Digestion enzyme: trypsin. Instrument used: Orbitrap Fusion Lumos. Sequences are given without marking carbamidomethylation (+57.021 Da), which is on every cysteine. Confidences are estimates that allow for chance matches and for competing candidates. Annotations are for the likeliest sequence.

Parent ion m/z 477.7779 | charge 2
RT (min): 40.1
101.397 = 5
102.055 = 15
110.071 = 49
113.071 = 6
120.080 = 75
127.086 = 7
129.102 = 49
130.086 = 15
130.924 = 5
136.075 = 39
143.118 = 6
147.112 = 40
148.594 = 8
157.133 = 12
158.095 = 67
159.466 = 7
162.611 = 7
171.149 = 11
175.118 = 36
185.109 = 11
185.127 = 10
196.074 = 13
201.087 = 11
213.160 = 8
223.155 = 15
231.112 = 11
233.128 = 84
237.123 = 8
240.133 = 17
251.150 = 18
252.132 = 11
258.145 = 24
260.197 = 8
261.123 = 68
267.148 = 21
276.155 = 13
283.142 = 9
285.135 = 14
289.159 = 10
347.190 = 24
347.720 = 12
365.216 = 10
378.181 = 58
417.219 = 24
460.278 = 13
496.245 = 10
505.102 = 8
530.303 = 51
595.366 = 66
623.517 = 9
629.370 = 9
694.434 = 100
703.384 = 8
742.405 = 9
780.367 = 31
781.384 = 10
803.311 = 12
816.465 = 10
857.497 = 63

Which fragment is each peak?
y1 +R at 175.118; y5 at 595.366; y6 +V at 694.434; y6^2 at 347.720; y7 +Y at 857.497; b2 +PY at 261.123; a2 at 233.128; int(IH-CO) at 223.155; int(IH) at 251.150; Imm-H at 110.071; Imm-Y at 136.075

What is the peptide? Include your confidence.
PYVGIHLR
Conf.: firm, 99%
Runners-up: none found

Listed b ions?
b2.

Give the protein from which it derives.
GDP-fucose protein O-fucosyltransferase 1 (POFUT1, Q9H488), residues 233 to 240.

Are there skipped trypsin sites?
No.